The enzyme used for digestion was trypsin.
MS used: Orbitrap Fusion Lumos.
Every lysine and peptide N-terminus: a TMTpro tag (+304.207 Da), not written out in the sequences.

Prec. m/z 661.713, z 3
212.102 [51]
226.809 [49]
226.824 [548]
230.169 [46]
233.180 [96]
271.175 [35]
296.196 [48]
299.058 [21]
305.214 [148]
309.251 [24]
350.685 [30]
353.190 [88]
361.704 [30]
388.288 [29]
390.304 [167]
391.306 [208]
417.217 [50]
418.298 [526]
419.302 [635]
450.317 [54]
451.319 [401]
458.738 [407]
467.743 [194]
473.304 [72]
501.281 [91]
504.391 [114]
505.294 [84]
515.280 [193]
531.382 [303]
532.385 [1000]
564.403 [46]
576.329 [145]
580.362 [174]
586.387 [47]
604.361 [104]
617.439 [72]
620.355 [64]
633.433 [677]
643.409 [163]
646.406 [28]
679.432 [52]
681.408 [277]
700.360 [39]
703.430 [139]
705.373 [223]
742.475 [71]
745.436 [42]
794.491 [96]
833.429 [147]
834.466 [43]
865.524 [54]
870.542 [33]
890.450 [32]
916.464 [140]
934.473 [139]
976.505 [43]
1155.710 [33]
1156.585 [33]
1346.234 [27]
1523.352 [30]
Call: AEAEQTLAALTEK
Estimated confidence: 0.99
Assigned peaks: 305.214 cleaved tag, 451.319 y1, 505.294 b2, 576.329 b3, 580.362 y2, 681.408 y3, 705.373 b4, 794.491 y4, 833.429 b5, 865.524 y5, 916.464 b6-H2O, 934.473 b6